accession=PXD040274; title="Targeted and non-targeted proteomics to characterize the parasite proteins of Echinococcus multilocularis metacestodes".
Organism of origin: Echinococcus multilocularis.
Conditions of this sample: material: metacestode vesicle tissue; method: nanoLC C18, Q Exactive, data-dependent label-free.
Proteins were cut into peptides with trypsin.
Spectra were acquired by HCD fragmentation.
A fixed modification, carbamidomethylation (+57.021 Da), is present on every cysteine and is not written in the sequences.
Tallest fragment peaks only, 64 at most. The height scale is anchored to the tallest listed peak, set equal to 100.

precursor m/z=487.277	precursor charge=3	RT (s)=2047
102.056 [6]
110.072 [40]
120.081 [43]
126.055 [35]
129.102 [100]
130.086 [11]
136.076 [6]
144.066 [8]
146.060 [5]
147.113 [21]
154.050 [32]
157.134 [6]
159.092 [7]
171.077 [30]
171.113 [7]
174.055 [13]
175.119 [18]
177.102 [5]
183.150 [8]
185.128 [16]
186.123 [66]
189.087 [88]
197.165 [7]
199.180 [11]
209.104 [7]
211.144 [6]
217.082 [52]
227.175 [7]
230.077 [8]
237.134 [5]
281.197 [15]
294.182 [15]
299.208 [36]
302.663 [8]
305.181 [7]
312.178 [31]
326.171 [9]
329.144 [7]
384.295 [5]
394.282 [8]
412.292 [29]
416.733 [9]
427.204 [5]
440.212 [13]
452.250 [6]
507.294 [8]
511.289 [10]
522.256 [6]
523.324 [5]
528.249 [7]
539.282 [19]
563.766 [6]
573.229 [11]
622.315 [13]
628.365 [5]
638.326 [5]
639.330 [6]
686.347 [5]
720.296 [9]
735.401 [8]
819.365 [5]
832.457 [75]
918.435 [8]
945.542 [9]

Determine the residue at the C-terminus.
Lysine, K.

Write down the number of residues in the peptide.
Number of residues: 13.

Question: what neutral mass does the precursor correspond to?
1458.809 Da, the result of (m/z minus 1.00728) times 3.

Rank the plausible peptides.
SEIGKIPLDNVFK
Match probability: 0.99
Could also be: none close

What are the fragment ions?
129.102 -> y1-H2O; 189.087 -> a2; 832.457 -> y7; 217.082 -> b2; 120.081 -> immonium F; 299.208 -> internal IGK; 412.292 -> internal IGKI; 147.113 -> y1; 539.282 -> internal PLDNV; 294.182 -> y2; 622.315 -> y5; 440.212 -> internal PLDN; 130.086 -> y1-NH3; 945.542 -> y8; 416.733 -> y7++; 326.171 -> internal PLD; 507.294 -> y4; 735.401 -> y6; 329.144 -> internal DNV; 102.056 -> immonium E; 686.347 -> internal PLDNVF; 628.365 -> b6

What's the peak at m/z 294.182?
The peak at m/z 294.182 belongs to y2, i.e. the last 2 residues (FK), charge 1+.

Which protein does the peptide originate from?
Stomatin protein 2 (EmuJ_000951400, A0A068YHZ2), residues 129 to 141.